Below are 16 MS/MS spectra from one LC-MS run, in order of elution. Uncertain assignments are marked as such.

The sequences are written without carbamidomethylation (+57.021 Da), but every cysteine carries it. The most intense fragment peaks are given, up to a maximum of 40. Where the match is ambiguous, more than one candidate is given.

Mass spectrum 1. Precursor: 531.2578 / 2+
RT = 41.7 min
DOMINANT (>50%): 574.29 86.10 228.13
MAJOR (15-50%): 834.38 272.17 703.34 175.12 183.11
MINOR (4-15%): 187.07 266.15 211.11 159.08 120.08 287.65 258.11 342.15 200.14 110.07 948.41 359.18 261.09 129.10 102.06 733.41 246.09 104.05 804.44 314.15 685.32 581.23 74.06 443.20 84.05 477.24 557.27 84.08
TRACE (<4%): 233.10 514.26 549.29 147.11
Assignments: {"y1": 175.12, "y4": 477.24, "y5": 574.29, "y5^2": 287.65, "y6": 703.34, "y7": 834.38, "y8": 948.41, "b2": 228.13, "b3": 359.18, "y5-17": 557.27, "y6-18": 685.32, "b2-17": 211.11, "b3-17": 342.15, "a2": 200.14, "int ME-28": 233.10, "int NM": 246.09, "int ME": 261.09, "Imm-T": 74.06, "Imm-E-18": 84.05, "Imm-L/I": 86.10, "Imm-E": 102.06, "Imm-M": 104.05}
Best candidate: LNMEPNSTR
Match probability: 99%
Elemental formula: C42H72N14O16S | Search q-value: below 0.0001 | Species: Mus musculus | Precursor neutral mass: 1060.501 Da | Residues the ladder does not order: N6-T8

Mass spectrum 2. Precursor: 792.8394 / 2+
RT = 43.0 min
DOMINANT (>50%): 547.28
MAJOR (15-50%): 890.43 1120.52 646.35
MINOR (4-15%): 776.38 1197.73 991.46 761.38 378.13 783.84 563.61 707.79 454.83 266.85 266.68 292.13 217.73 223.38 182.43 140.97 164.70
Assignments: {"y5": 547.28, "y6": 646.35, "y7": 761.38, "y8": 890.43, "y9": 991.46, "y10": 1120.52, "prec-18^2": 783.84, "int ETM[Oxidation]": 378.13}
Best candidate: SETM[Oxidation]ETEDVPTSSR
Match probability: 90%
Elemental formula: C61H101N17O30S | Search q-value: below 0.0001 | Species: Mus musculus | Precursor neutral mass: 1583.664 Da | Residues the ladder does not order: S1-M4, P10-R14

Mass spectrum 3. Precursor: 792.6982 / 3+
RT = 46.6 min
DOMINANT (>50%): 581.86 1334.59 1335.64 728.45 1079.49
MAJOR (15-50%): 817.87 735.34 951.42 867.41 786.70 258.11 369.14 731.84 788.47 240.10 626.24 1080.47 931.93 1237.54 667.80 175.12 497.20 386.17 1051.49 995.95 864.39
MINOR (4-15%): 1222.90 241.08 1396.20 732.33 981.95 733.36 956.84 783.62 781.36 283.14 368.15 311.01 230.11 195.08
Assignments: {"y1": 175.12, "y6": 735.34, "y7": 864.39, "y8": 951.42, "y10": 1079.49, "y12": 1237.54, "y13": 1334.59, "y13^2": 667.80, "y14^2": 731.84, "y16^2": 817.87, "y17^2": 867.41, "y18^2": 931.93, "y19^2": 995.95, "b2": 258.11, "b3": 386.17, "y20-17^2": 1051.49, "b2-18": 240.10, "b2-17": 241.08, "b3-18": 368.15, "b3-17": 369.14, "b4-17": 497.20, "b5-17": 626.24, "b7-18": 781.36, "a2": 230.11, "prec-18^3": 786.70}
Best candidate: QEQQEVGDKPSAGASECTVAER
Match probability: 99%
Elemental formula: C94H154N30O40S | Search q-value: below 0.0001 | Species: Mus musculus | Precursor neutral mass: 2375.073 Da | Residues the ladder does not order: Q1-E2, G7-D8, S11-A12, G13-A14, C17-E21

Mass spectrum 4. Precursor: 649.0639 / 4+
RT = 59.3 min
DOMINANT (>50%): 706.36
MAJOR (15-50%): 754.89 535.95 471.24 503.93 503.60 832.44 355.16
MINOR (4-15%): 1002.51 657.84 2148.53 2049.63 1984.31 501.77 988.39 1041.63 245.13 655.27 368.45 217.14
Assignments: {"y10": 1002.51, "y10^2": 501.77, "y13^2": 657.84, "y14^2": 706.36, "y14^3": 471.24, "y15^2": 754.89, "y15^3": 503.60, "y16^3": 535.95, "b9": 988.39, "int PEQ": 355.16, "y15^3 M+1": 503.93}
Best candidate: SGSPEQESWPPPPTNPGASHHAAVR
Match probability: 60%
Other possibilities: something else (confidence 40%)
Precursor neutral mass: 2592.226 Da

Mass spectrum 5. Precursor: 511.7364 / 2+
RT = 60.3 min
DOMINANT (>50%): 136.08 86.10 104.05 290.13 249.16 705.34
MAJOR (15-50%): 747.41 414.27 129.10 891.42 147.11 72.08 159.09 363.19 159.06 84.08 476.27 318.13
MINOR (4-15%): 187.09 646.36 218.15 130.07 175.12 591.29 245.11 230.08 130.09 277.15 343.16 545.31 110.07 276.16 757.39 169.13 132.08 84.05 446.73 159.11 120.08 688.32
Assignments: {"y1": 147.11, "y2": 276.16, "y3": 363.19, "y4": 476.27, "y5": 591.29, "y6": 705.34, "y7": 891.42, "b2": 318.13, "y1-18": 129.10, "y1-17": 130.09, "y6-17": 688.32, "a2": 290.13, "int ND": 230.08, "int NDL": 343.16, "Imm-E-18": 84.05, "Imm-K-17": 84.08, "Imm-L/I": 86.10, "Imm-M": 104.05, "Imm-W": 159.09}
Best candidate: MWNDLSEK
Match probability: 99%
Elemental formula: C44H67N11O15S | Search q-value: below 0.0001 | Species: Mus musculus | Precursor neutral mass: 1021.458 Da | Residues the ladder does not order: none

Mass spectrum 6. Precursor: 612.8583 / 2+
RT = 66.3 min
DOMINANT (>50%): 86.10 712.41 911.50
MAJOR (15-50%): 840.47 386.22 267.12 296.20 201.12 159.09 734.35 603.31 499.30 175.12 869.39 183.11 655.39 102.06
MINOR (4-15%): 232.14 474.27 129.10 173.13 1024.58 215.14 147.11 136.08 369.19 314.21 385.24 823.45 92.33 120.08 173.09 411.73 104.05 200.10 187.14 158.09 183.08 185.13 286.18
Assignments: {"y1": 147.11, "y8": 911.50, "y9": 1024.58, "b2": 201.12, "b3": 314.21, "y1-18": 129.10, "b2-18": 183.11, "b3-18": 296.20, "a2": 173.13, "Imm-L/I": 86.10}
Best candidate: TVINNKAHLSK
Match probability: 70%
Other possibilities: something else (confidence 30%)
Precursor neutral mass: 1223.702 Da

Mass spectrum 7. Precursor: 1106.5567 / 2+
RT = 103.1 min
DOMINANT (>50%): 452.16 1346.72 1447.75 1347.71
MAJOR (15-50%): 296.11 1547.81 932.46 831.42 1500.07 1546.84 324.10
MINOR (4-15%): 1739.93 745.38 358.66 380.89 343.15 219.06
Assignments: {"y9": 831.42, "y10": 932.46, "y14": 1346.72, "y15": 1447.75, "y16": 1546.84, "b2": 324.10, "b3": 452.16, "a2": 296.11}
Best candidate: CYQITVTPVFATGPGGSESLK
Match probability: 90%
Elemental formula: C98H154N24O32S | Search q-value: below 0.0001 | Species: Mus musculus | Precursor neutral mass: 2211.099 Da | Residues the ladder does not order: C1-Y2, I4-T5, P8-A11, G13-K21

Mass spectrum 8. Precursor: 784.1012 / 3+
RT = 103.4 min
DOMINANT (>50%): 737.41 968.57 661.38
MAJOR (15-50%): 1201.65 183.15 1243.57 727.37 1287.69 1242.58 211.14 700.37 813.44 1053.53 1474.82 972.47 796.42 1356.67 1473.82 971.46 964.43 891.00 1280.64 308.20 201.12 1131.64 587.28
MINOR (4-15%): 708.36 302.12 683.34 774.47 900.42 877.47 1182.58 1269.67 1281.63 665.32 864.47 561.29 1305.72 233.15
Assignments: {"y2": 233.15, "y8": 877.47, "b2": 201.12, "b6": 587.28, "b7": 700.37, "b8": 813.44, "b13": 1305.72, "b15": 1473.82, "b15^2": 737.41, "b18^2": 891.00, "b7-17": 683.34, "b8-17": 796.42, "b13-18": 1287.69, "int PPL": 308.20, "b15 M+1": 1474.82}
Best candidate: ISSQGNLIPARPAPAPPLYSSLT
Match probability: 90%
Elemental formula: C106H172N28O32 | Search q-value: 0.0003 | Species: Mus musculus | Precursor neutral mass: 2349.282 Da | Residues the ladder does not order: I1-S2, S3-N6, P9-A13, P14-A15, P16-L18, Y19-S21, L22-T23

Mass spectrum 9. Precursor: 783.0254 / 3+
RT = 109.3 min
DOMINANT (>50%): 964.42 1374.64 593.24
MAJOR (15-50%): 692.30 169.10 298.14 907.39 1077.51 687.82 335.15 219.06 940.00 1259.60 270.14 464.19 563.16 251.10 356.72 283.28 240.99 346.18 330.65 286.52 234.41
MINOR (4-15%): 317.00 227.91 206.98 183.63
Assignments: {"y2": 335.15, "y3": 464.19, "y4": 593.24, "y5": 692.30, "y7": 907.39, "y8": 964.42, "y9": 1077.51, "y12": 1374.64, "y12^2": 687.82, "b2": 251.10, "int PA": 169.10, "int PAE": 298.14}
Best candidate: YSEMYSIVPAEIGSQVEECR
Match probability: 90%
Elemental formula: C100H155N25O36S2 | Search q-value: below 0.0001 | Species: Mus musculus | Precursor neutral mass: 2346.054 Da | Residues the ladder does not order: Y1-S2, E3-V8, P9-E11, S14-Q15, C19-R20

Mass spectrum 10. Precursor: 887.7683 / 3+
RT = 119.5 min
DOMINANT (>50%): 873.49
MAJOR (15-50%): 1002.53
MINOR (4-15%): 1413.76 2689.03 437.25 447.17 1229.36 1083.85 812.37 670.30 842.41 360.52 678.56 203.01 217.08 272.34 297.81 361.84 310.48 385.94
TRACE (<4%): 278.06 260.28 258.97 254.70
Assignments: {"y7": 873.49, "y7^2": 437.25, "y8": 1002.53, "y12": 1413.76, "b4": 447.17, "b6-18": 670.30, "int DT": 217.08}
Best candidate: TEDTLQMDVQSPSNLEPFQNVLR
Match probability: 60%
Other possibilities: something else (confidence 40%)
Precursor neutral mass: 2660.283 Da

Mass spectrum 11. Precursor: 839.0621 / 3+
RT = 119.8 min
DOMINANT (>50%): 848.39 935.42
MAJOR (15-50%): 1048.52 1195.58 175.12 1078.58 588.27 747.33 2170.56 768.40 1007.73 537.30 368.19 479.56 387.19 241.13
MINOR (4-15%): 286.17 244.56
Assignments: {"y1": 175.12, "y3": 387.19, "y5": 588.27, "y7": 848.39, "y8": 935.42, "y10": 1195.58, "b7": 747.33}
Best candidate: ADQDLGFAIQTCFISPYSNPDR
Match probability: 90%
Elemental formula: C110H163N29O37S | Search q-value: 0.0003 | Species: Mus musculus | Precursor neutral mass: 2514.164 Da | Residues the ladder does not order: A1-F7, A8-C12, F13-I14, P16-Y17, S18-N19, P20-D21

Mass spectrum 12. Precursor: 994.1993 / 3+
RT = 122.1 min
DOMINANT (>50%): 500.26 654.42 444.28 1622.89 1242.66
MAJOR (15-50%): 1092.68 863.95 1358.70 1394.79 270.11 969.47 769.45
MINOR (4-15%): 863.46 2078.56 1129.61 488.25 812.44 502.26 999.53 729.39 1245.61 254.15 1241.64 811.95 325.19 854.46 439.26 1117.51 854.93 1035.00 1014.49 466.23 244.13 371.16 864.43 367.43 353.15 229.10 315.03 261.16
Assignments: {"y4": 444.28, "y6": 654.42, "y7": 769.45, "y10": 1092.68, "y13": 1394.79, "y15": 1622.89, "y15^2": 811.95, "b3": 254.15, "b5": 488.25, "b7": 729.39, "b11": 1117.51, "b12": 1245.61, "b13": 1358.70, "int PM": 229.10, "int DK": 244.13, "int PLLD": 439.26, "y15^2 M+1": 812.44}
Best candidate: GPVYALQDSADKIPMTNSPLLDPLPSLK
Match probability: 90%
Elemental formula: C134H218N32O42S | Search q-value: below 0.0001 | Species: Mus musculus | Precursor neutral mass: 2979.576 Da | Residues the ladder does not order: G1-V3, Y4-A5, L6-Q7, D8-D11, P14-M15, T16-S18, P19-L21, P23-L24, P25-K28

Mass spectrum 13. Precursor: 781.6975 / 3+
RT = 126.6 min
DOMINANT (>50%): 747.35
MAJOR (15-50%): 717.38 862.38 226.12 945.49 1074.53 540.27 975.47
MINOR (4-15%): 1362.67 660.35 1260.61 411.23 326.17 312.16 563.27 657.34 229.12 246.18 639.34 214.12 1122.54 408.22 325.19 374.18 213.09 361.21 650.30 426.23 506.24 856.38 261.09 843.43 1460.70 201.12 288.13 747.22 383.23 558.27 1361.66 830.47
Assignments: {"y4": 506.24, "y5": 563.27, "y6": 650.30, "y7": 747.35, "y7^2": 374.18, "y8": 862.38, "y9": 975.47, "y10": 1122.54, "b2": 214.12, "int PVE": 326.17}
Best candidate: VNPVEYSTAMEFLDPSGPMMK
Match probability: 90%
Elemental formula: C103H159N23O33S3 | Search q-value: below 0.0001 | Species: Mus musculus | Precursor neutral mass: 2342.071 Da | Residues the ladder does not order: V1-N2, P3-E11, P18-K21
Probably co-isolated: ETVVEVPQVTWEDIGGLEDVK (3+, m/z 781.40): y2 246.18, y3 361.21, b5 558.27, b6 657.34, y6 660.35, y7 717.38, y8 830.47, y9 945.49, y10 1074.53, y11 1260.61, y12 1361.66

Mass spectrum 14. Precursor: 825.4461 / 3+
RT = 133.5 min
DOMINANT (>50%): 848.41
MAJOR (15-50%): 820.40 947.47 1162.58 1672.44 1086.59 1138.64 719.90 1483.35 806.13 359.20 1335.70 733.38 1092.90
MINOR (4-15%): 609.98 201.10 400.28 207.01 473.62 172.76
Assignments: {"y7": 733.38, "y8": 848.41, "y9": 947.47, "y11": 1162.58, "b10": 1086.59}
Best candidate: LGLTAQPELYLLNTVDADSVVSR
Match probability: 60%
Other possibilities: something else (confidence 40%)
Precursor neutral mass: 2473.316 Da

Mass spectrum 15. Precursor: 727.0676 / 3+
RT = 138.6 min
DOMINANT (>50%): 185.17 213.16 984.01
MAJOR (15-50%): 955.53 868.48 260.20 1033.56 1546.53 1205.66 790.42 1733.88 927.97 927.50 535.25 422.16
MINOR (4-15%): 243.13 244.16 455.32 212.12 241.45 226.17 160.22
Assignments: {"y2": 260.20, "y7": 868.48, "y8": 955.53, "y10": 1205.66, "y16^2": 984.01, "y17^2": 1033.56, "b2": 213.16, "a2": 185.17, "int IE": 243.13}
Best candidate: IVIEEYVQHLSGYFLQLK
Match probability: 90%
Elemental formula: C104H159N23O28 | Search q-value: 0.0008 | Species: Mus musculus | Precursor neutral mass: 2178.181 Da | Residues the ladder does not order: I3-Q8, H9-L10, G12-Q16, L17-K18

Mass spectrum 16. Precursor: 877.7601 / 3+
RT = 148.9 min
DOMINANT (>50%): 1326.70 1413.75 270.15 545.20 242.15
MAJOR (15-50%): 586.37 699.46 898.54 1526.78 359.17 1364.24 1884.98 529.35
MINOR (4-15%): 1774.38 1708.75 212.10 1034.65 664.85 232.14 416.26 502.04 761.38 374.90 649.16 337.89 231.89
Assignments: {"y2": 232.14, "y4": 416.26, "y5": 529.35, "y6": 586.37, "y7": 699.46, "y9": 898.54, "y13": 1326.70, "y14": 1413.75, "y18": 1884.98, "b3": 270.15, "b5": 545.20, "a3": 242.15, "int PN": 212.10, "int PNF": 359.17}
Best candidate: [Acetyl]-AGVCDMAPNFLSPSEDQALGLALGR
Match probability: 90%
Elemental formula: C112H179N31O38S2 | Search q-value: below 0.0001 | Species: Mus musculus | Precursor neutral mass: 2630.258 Da | Residues the ladder does not order: A1-V3, C4-D5, M6-A7, P8-L11, P13-D16, Q17-A18, A22-L23, G24-R25

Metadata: Organism(s): Mus musculus. Lysis in 100 mM sodium carbonate; 20,000 g pellet as membrane fraction solubilised in RIPA; FASP digestion with trypsin/LysC; nano-LC C18 EASY-Spray column on Q Exactive, label-free (LFQ). Experimental condition: strain: LLCsr; tumor type: lung cancer; extract: membrane-enriched fraction. Digestion was done with trypsin. Fragment spectra were generated by HCD and measured on Q Exactive.